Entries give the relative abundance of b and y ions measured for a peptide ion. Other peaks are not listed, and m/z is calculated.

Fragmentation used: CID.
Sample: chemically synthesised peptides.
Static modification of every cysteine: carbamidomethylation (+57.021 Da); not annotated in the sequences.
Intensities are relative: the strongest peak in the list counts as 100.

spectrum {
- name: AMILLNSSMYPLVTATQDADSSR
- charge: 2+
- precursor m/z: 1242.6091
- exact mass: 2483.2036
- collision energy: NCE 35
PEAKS
429.253, int 1 (b4)
464.210, int 1 (y4)
535.247, int 3 (y5)
542.337, int 2 (b5)
650.274, int 5 (y6)
656.380, int 1 (b6)
743.412, int 2 (b7)
778.333, int 4 (y7)
830.444, int 2 (b8)
879.380, int 14 (y8)
950.417, int 14 (y9)
961.485, int 4 (b9)
1028.486, int 2 (y19++)
1051.465, int 51 (y10)
1085.028, int 3 (y20++)
1124.548, int 17 (b10)
1141.570, int 1 (y21++)
1150.533, int 12 (y11)
1207.091, int 1 (y22++)
1263.618, int 2 (y12)
1334.685, int 2 (b12)
1360.670, int 100 (y13)
1433.753, int 9 (b13)
1523.734, int 37 (y14)
1534.801, int 3 (b14)
1605.838, int 1 (b15)
1654.774, int 8 (y15)
1741.806, int 7 (y16)
1828.838, int 4 (y17)
1942.881, int 4 (y18)
}

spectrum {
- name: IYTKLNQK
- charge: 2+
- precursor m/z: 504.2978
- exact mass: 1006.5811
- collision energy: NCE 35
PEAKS
147.113, int 2 (y1)
275.171, int 3 (y2)
277.155, int 18 (b2)
310.194, int 3 (b5++)
366.224, int 30 (y6++)
367.216, int 3 (b6++)
378.202, int 10 (b3)
389.214, int 12 (y3)
431.245, int 2 (b7++)
447.756, int 51 (y7++)
619.381, int 4 (b5)
630.393, int 17 (y5)
731.441, int 100 (y6)
733.424, int 6 (b6)
861.483, int 10 (b7)
894.504, int 11 (y7)
}

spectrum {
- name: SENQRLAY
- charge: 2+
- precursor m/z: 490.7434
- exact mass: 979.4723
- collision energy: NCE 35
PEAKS
182.081, int 62 (y1)
217.082, int 21 (b2)
253.118, int 24 (y2)
308.146, int 1 (b5++)
325.685, int 2 (y5++)
331.125, int 3 (b3)
364.688, int 9 (b6++)
366.202, int 8 (y3)
382.706, int 32 (y6++)
400.206, int 99 (b7++)
447.227, int 2 (y7++)
459.183, int 12 (b4)
522.303, int 10 (y4)
615.284, int 18 (b5)
650.362, int 11 (y5)
728.369, int 35 (b6)
764.405, int 46 (y6)
799.406, int 100 (b7)
}

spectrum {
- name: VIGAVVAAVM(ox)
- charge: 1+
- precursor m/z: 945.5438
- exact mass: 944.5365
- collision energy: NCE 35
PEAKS
341.218, int 3 (b4)
407.196, int 6 (y4)
440.287, int 6 (b5)
506.264, int 8 (y5)
539.355, int 9 (b6)
605.333, int 1 (y6)
610.392, int 25 (b7)
681.429, int 70 (b8)
733.391, int 6 (y8)
780.498, int 100 (b9)
}

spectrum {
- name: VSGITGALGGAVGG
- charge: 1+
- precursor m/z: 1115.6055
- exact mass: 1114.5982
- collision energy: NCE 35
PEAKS
530.293, int 4 (y7)
586.320, int 1 (b7)
658.352, int 4 (y9)
699.404, int 8 (b8)
756.425, int 4 (b9)
759.400, int 5 (y10)
813.446, int 7 (b10)
884.484, int 44 (b11)
929.505, int 5 (y12)
983.552, int 100 (b12)
1016.537, int 3 (y13)
1040.573, int 22 (b13)
}

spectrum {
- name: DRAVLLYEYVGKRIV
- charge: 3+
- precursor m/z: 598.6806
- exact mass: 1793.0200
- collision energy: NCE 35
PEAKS
286.698, int 6 (y5++)
336.232, int 9 (y6++)
387.271, int 9 (y3)
416.240, int 5 (b7++)
417.763, int 36 (y7++)
442.241, int 5 (b4)
480.761, int 15 (b8++)
482.285, int 9 (y8++)
515.366, int 11 (y4)
555.325, int 19 (b5)
562.293, int 6 (b9++)
563.816, int 10 (y9++)
572.388, int 100 (y5)
620.358, int 2 (y10++)
640.338, int 4 (b11++)
668.409, int 44 (b6)
671.456, int 43 (y6)
676.900, int 5 (y11++)
726.435, int 2 (y12++)
761.953, int 7 (y13++)
782.436, int 7 (b13++)
831.472, int 21 (b7)
834.520, int 28 (y7)
838.978, int 1 (b14++)
960.515, int 54 (b8)
963.562, int 12 (y8)
1123.578, int 17 (b9)
1126.625, int 2 (y9)
1222.647, int 2 (b10)
}

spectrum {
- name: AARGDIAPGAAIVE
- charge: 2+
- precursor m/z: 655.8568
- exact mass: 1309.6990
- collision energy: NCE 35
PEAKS
247.129, int 13 (y2)
299.183, int 1 (b3)
360.213, int 2 (y3)
431.250, int 5 (y4)
440.735, int 5 (b10++)
471.231, int 8 (b5)
476.254, int 30 (b11++)
532.796, int 100 (b12++)
559.309, int 2 (y6)
582.330, int 78 (b13++)
584.315, int 27 (b6)
584.820, int 6 (y12++)
620.338, int 3 (y13++)
727.398, int 12 (y8)
752.405, int 1 (b8)
809.426, int 1 (b9)
880.464, int 10 (b10)
951.501, int 24 (b11)
1064.585, int 41 (b12)
1163.653, int 1 (b13)
}

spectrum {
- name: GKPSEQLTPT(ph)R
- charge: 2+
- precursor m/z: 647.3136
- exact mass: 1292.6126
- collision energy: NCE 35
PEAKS
186.124, int 4 (b2)
314.158, int 4 (b6++)
356.133, int 4 (y2)
370.208, int 2 (b4)
453.186, int 19 (y3)
462.713, int 3 (y7++)
499.251, int 8 (b5)
506.229, int 100 (y8++)
554.233, int 18 (y4)
554.755, int 73 (y9++)
560.258, int 3 (b10++)
618.803, int 12 (y10++)
627.310, int 21 (b6)
740.394, int 20 (b7)
795.376, int 4 (y6)
841.441, int 40 (b8)
924.419, int 3 (y7)
938.494, int 1 (b9)
1011.451, int 10 (y8)
1108.503, int 38 (y9)
1119.508, int 5 (b10)
}

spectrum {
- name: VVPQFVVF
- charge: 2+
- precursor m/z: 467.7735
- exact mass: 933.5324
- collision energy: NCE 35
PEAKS
166.086, int 44 (y1)
199.144, int 5 (b2)
265.155, int 50 (y2)
296.197, int 2 (b3)
364.223, int 9 (y3)
424.255, int 19 (b4)
511.292, int 6 (y4)
571.324, int 7 (b5)
639.350, int 1 (y5)
670.392, int 72 (b6)
736.403, int 12 (y6)
769.461, int 100 (b7)
}

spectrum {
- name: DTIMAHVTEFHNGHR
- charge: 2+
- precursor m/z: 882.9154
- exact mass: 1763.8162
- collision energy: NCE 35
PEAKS
312.178, int 6 (y2)
330.166, int 3 (b3)
369.199, int 6 (y3)
461.206, int 2 (b4)
483.242, int 13 (y4)
532.244, int 5 (b5)
548.768, int 3 (y9++)
617.297, int 29 (y10++)
620.301, int 23 (y5)
641.798, int 12 (b11++)
652.816, int 14 (y11++)
669.302, int 32 (b6)
718.336, int 26 (y12++)
767.370, int 41 (y6)
768.371, int 59 (b7)
774.878, int 16 (y13++)
795.860, int 3 (b14++)
825.402, int 63 (y14++)
869.419, int 7 (b8)
896.412, int 20 (y7)
997.460, int 100 (y8)
998.461, int 62 (b9)
1096.528, int 50 (y9)
1145.530, int 13 (b10)
1233.587, int 43 (y10)
1282.589, int 9 (b11)
1304.624, int 17 (y11)
1396.631, int 7 (b12)
1435.665, int 3 (y12)
1453.653, int 3 (b13)
1590.712, int 10 (b14)
}

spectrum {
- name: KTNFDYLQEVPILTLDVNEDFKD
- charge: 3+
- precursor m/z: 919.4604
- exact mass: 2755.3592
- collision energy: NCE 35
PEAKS
262.140, int 2 (y2)
409.208, int 4 (y3)
491.261, int 1 (b4)
505.751, int 2 (b8++)
524.235, int 6 (y4)
570.272, int 11 (b9++)
598.278, int 2 (y10++)
606.288, int 9 (b5)
619.806, int 29 (b10++)
653.278, int 13 (y5)
654.820, int 6 (y11++)
668.333, int 4 (b11++)
724.875, int 9 (b12++)
759.888, int 45 (y13++)
767.321, int 22 (y6)
769.352, int 6 (b6)
781.417, int 22 (b13++)
809.422, int 3 (y14++)
831.940, int 22 (b14++)
866.389, int 13 (y7)
873.943, int 3 (y15++)
882.436, int 11 (b7)
888.483, int 25 (b15++)
937.973, int 1 (y16++)
945.996, int 10 (b16++)
981.416, int 41 (y8)
994.515, int 1 (y17++)
995.530, int 24 (b17++)
1010.494, int 6 (b8)
1052.552, int 13 (b18++)
1076.046, int 2 (y18++)
1094.500, int 14 (y9)
1117.073, int 18 (b19++)
1139.537, int 10 (b9)
1174.586, int 17 (b20++)
1195.548, int 19 (y10)
1238.605, int 46 (b10)
1248.121, int 100 (b21++)
1308.632, int 6 (y11)
1312.168, int 1 (b22++)
1448.742, int 2 (b12)
1518.769, int 16 (y13)
1561.826, int 2 (b13)
}

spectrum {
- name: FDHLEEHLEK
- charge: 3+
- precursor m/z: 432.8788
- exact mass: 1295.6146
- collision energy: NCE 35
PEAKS
147.113, int 7 (y1)
263.103, int 22 (b2)
276.155, int 4 (y2)
321.648, int 1 (b5++)
328.174, int 17 (y5++)
389.239, int 15 (y3)
392.695, int 3 (y6++)
400.162, int 9 (b3)
449.237, int 16 (y7++)
454.698, int 8 (b7++)
511.241, int 11 (b8++)
513.246, int 3 (b4)
517.767, int 100 (y8++)
526.298, int 5 (y4)
575.762, int 58 (b9++)
642.288, int 17 (b5)
655.341, int 5 (y5)
771.331, int 4 (b6)
784.384, int 7 (y6)
897.468, int 4 (y7)
908.390, int 2 (b7)
}

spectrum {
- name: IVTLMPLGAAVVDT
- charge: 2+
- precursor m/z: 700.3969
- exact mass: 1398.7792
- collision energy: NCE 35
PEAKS
213.160, int 2 (b2)
235.092, int 5 (y2)
314.207, int 4 (b3)
334.161, int 6 (y3)
427.292, int 9 (b4)
433.229, int 5 (y4)
504.266, int 10 (y5)
558.332, int 68 (b5)
575.304, int 5 (y6)
632.325, int 9 (y7)
655.385, int 2 (b6)
768.469, int 7 (b7)
825.490, int 17 (b8)
842.462, int 100 (y9)
896.527, int 16 (b9)
967.565, int 13 (b10)
973.502, int 13 (y10)
1066.633, int 23 (b11)
1086.586, int 3 (y11)
1165.701, int 20 (b12)
1187.634, int 3 (y12)
1280.728, int 3 (b13)
}

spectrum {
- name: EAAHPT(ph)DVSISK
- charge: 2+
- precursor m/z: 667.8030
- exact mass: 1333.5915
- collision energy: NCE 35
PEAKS
201.087, int 4 (b2)
234.145, int 29 (y2)
272.124, int 1 (b3)
324.682, int 6 (y6++)
344.129, int 3 (b6++)
347.229, int 7 (y3)
401.642, int 2 (b7++)
409.183, int 42 (b4)
434.261, int 44 (y4)
463.715, int 6 (y8++)
494.692, int 2 (b9++)
506.236, int 11 (b5)
532.245, int 48 (y9++)
533.329, int 82 (y5)
551.234, int 8 (b10++)
567.763, int 32 (y10++)
594.750, int 18 (b11++)
603.282, int 38 (y11++)
648.356, int 97 (y6)
687.250, int 9 (b6)
802.277, int 18 (b7)
829.370, int 26 (y7)
901.345, int 24 (b8)
926.423, int 100 (y8)
988.377, int 4 (b9)
1063.482, int 2 (y9)
1101.461, int 7 (b10)
1188.493, int 10 (b11)
1205.556, int 4 (y11)
}